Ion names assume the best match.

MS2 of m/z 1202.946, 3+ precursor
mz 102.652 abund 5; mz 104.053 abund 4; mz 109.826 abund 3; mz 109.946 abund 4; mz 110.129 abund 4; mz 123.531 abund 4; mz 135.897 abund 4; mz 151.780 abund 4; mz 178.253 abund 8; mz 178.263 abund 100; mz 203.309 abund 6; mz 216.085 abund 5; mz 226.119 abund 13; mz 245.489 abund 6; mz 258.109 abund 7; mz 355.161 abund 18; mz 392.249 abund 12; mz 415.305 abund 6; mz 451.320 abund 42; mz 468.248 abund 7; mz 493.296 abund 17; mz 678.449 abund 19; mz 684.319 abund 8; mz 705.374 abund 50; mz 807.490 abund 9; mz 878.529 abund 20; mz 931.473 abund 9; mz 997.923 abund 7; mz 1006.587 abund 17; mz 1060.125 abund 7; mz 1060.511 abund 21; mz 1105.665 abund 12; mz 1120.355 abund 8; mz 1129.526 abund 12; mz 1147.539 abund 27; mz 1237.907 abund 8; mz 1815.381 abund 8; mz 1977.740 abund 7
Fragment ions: 226.119 = internal PQ; 258.109 = internal QE; 355.161 = internal PQE; 392.249 = b1+; 451.320 = y1+; 468.248 = internal PQEL; 493.296 = b2+; 678.449 = y3+; 684.319 = internal PQELTD; 705.374 = b4+; 807.490 = y4+; 878.529 = y5+; 931.473 = b6+; 1006.587 = y6+; 1060.511 = b7+; 1105.665 = y7+; 1129.526 = b8-H2O+; 1147.539 = b8+
Candidates:
#1 (tmtpro)-STPDPEESPQELTDLAQETEVQAENIK(tmtpro), probability 90%
Formula: C141[13C]14H250N34[15N]4O59
Intensity explained: 61%
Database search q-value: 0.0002
Protein: Utrophin (Utrn, E9Q6R7)
Protein positions: 2111-2137
Taxon: Mus musculus
Neutral mass: 3605.816 Da

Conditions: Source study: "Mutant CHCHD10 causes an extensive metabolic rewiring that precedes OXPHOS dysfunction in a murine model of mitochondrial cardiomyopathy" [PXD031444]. The sample analysed here came from Mus musculus. Conditions of this sample: material: heart. The digestion used trypsin. Instrument: Orbitrap Fusion Lumos (fragmentation by HCD).